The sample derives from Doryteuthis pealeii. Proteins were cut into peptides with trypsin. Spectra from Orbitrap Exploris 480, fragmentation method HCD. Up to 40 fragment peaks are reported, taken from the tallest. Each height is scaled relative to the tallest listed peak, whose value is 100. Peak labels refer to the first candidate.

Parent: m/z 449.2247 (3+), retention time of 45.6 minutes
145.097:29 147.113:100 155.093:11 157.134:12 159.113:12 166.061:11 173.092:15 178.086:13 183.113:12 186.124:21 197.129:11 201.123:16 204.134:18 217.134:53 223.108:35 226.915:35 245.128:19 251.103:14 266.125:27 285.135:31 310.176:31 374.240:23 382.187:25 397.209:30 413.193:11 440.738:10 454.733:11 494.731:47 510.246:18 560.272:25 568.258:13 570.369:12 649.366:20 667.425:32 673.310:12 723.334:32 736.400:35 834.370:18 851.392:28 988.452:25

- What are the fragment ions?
  147.11 is y1+, 494.73 is y7++, 723.33 is y5+, 310.18 is y2+, 397.21 is y3+, 851.39 is y6+, 988.45 is y7+, 382.19 is internal PFH, 560.27 is y4+, 834.37 is y6-NH3+, 510.25 is internal PFHQ, 673.31 is internal PFHQY, 413.19 is internal FHQ

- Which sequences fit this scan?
  IPFHQYYSYK
Posterior probability: 0.99

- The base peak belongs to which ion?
  The identity of the m/z 147.113 peak is y1+: the last residue (K), charge 1+.

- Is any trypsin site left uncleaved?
  The peptide contains none.

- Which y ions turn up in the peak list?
  y1, y2, y3, y4, y5, y6 and y7.

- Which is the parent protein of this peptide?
  Cytochrome b (cytb, D2CJ60), residues 137 to 146.